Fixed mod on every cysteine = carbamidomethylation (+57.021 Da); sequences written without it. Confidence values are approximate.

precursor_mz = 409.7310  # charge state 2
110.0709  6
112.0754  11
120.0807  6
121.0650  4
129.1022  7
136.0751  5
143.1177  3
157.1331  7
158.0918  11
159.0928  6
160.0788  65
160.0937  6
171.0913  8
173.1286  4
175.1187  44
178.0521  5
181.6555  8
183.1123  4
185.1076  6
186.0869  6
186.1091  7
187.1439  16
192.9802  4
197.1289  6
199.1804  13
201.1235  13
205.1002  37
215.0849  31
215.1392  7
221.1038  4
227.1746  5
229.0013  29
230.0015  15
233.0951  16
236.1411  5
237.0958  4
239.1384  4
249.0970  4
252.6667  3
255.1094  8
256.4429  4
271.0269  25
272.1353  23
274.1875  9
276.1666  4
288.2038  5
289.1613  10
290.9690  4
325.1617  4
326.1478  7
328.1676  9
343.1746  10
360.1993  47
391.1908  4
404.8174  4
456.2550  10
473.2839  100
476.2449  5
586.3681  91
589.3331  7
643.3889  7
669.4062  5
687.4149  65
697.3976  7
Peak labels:
m/z 175.1187: y1
m/z 289.1613: y2
m/z 360.1993: y3
m/z 473.2839: y4
m/z 586.3681: y5
m/z 687.4149: y6
m/z 233.0951: b2
m/z 158.0918: y1-NH3
m/z 272.1353: y2-NH3
m/z 343.1746: y3-NH3
m/z 456.2550: y4-NH3
m/z 669.4062: y6-H2O
m/z 215.0849: b2-H2O
m/z 328.1676: b3-H2O
m/z 205.1002: a2
m/z 186.0869: internal-AN
m/z 187.1439: internal-TI-CO
m/z 197.1289: internal-TI-H2O
m/z 199.1804: internal-IL-CO
m/z 215.1392: internal-TI
m/z 227.1746: internal-IL
What it could be:
- MTILANR, secure, 99%
Modified residues: none
Formula: C34H63N11O10S
Error: -0.7 ppm
Matched intensity: 61%
Bond coverage: 6 of 6
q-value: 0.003
From protein: Putative S-adenosyl-L-methionine-dependent methyltransferase Rv0726c (Rv0726c, P9WFI7)
Protein positions: 239-245

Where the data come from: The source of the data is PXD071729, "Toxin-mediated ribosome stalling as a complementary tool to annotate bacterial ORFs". The sample analysed here came from Mycobacterium tuberculosis H37Rv. The protein sample was treated with trypsin for digestion. These spectra were measured on Orbitrap Eclipse.